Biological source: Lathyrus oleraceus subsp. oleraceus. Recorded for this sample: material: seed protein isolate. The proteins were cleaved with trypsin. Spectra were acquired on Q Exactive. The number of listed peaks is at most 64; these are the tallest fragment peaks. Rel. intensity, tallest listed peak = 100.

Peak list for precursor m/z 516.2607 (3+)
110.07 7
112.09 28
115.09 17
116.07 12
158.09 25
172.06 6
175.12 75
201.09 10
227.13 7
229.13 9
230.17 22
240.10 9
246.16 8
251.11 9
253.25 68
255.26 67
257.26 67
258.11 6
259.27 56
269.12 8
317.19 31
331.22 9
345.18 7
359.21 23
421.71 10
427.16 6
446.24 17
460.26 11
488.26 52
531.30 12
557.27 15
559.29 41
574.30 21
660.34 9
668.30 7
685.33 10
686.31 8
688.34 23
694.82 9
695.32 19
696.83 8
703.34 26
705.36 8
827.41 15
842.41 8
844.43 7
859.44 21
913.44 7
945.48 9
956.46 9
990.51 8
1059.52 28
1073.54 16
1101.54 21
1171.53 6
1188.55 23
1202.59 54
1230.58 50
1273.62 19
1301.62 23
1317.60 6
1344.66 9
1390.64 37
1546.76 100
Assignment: (tmt)-EEAEREQEAAR
ID confidence: secure, 99%
Elemental formula: C59[13C]4H104N19[15N]O25
Monoisotopic mass: 1545.7586 Da
Precursor mass error: +1.1 ppm
Share of listed intensity explained: 65%
Source protein: Cupin type-1 domain-containing protein (KIW84_024656, A0A9D5BCZ9)
Precursor neutral mass: 1545.760 Da
Stretches of unproven order: none
Explained peaks:
mz,ion
1546.76,precursor
175.12,y1
1202.59,a8
488.26,b2
1230.58,b8
559.29,b3
317.19,y3
1059.52,y9
112.09,Imm-R-NH3
703.34,y6
158.09,y1-NH3
688.34,b4
359.21,b1
1301.62,b9
230.17,cleaved tag
859.44,y7
574.30,y5
1101.54,b7
1273.62,a9
446.24,y4
1073.54,a7
557.27,y5-NH3
827.41,b5-NH3
531.30,a3
460.26,a2
421.71,y7-NH3^2
201.09,EA internal
685.33,y6-H2O
660.34,a4
229.13,y2-NH3
331.22,a1
956.46,b6-NH3
240.10,EQ-H2O internal
686.31,y6-NH3
246.16,y2
842.41,y7-NH3
844.43,b5
1171.53,y10-NH3
258.11,EQ internal